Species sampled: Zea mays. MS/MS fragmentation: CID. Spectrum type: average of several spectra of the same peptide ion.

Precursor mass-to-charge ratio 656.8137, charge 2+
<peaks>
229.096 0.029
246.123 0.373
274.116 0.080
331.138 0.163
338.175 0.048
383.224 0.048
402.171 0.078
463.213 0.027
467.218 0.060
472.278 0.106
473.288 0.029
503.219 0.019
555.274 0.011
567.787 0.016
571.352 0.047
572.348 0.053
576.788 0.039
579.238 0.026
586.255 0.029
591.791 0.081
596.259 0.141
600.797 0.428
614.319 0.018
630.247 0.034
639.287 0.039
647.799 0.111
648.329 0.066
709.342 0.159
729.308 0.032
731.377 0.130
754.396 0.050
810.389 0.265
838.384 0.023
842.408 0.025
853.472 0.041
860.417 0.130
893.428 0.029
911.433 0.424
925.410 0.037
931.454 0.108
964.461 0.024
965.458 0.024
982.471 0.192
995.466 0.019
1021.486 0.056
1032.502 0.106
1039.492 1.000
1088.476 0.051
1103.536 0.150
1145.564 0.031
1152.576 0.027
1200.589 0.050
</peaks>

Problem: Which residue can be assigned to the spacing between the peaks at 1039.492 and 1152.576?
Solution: Here the gap is 113.084, a match for leucine or isoleucine (L/I) with its residue mass of 113.084.

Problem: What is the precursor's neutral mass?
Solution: 1311.613 Da; that is (m/z − 1.00728) times 2.

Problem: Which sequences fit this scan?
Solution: {"C[+57.0215]IGATTLEEYR": "very strong, 99%"}

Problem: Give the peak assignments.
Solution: 246.123 a2, 274.116 b2, 331.138 b3, 338.175 y2, 402.171 b4, 467.218 y3, 503.219 b5, 567.787 y10-H2O^2, 576.788 y10^2, 579.238 y4-NH3, 586.255 b6-H2O, 596.259 y4, 647.799 precursor-H2O^2, 709.342 y5, 810.389 y6, 893.428 y7-H2O, 911.433 y7, 964.461 y8-H2O, 965.458 y8-H2O+i, 982.471 y8, 1021.486 y9-H2O, 1039.492 y9, 1152.576 y10